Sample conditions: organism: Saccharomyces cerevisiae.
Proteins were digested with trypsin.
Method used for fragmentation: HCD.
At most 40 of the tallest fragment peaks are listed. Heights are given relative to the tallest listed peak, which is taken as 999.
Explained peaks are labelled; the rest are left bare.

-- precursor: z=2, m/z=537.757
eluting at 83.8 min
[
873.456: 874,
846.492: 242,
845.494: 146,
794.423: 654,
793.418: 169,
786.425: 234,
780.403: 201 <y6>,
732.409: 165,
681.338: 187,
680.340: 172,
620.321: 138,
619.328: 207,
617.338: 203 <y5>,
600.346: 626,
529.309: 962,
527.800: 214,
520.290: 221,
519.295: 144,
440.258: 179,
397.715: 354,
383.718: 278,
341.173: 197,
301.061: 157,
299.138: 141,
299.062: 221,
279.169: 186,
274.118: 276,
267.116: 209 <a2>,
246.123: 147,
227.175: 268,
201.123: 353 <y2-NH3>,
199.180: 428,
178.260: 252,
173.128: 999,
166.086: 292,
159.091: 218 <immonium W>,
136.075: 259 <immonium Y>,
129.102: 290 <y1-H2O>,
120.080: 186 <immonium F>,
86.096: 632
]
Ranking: {"M[+15.9949]FYWVNAK": "probable, 90%"}
Chemical formula: C52H71N11O12S; Explained intensity: 16%; Precursor neutral mass: 1073.499 Da; Order not fixed by the main ion series: M1-F2, W4-K8